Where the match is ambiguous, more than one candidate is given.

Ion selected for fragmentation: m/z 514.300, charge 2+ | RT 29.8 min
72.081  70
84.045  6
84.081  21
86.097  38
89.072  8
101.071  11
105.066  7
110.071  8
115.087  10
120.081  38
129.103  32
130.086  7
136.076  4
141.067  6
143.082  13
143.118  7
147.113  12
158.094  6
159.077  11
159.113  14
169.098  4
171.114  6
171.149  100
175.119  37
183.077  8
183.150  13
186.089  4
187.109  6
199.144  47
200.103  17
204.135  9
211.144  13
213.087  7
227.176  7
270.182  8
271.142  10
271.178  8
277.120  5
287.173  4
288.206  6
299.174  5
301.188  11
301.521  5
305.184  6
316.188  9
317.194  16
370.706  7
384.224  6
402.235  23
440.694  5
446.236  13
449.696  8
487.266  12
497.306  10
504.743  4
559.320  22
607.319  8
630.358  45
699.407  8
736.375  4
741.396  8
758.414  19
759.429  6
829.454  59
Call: VVAQALEAAR
Probability correct: 0.70
Other possibilities: VVAQAIEAAR 0.25
These differ only by I and L, which have the same mass.
Observed mass: 1026.585 Da
Fragment matches (best match):
- 72.08: Imm-V
- 84.05: Imm-E-H2O
- 86.10: Imm-L/I
- 101.07: Imm-Q
- 115.09: internal-AA-CO
- 143.08: internal-AA
- 143.12: internal-VA-CO
- 158.09: y1-NH3+
- 171.11: internal-VA
- 171.15: a2+
- 175.12: y1+
- 199.14: b2+
- 200.10: internal-AQ
- 270.18: b3+
- 271.14: internal-AQA
- 299.17: internal-VAQ
- 317.19: y3+
- 370.71: y7-H2O++
- 384.22: internal-AQAL
- 446.24: y4+
- 559.32: y5+
- 630.36: y6+
- 741.40: y7-NH3+
- 758.41: y7+
- 829.45: y8+

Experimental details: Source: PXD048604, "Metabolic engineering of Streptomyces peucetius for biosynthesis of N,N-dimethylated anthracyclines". Taxon: Streptomyces peucetius subsp. caesius. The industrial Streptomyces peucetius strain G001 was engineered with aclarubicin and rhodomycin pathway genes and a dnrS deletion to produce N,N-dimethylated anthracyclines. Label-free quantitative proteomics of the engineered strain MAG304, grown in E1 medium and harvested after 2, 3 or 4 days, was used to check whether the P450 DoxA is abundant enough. enzyme=trypsin. Instrument used: Q Exactive HF. Fragmentation used: HCD.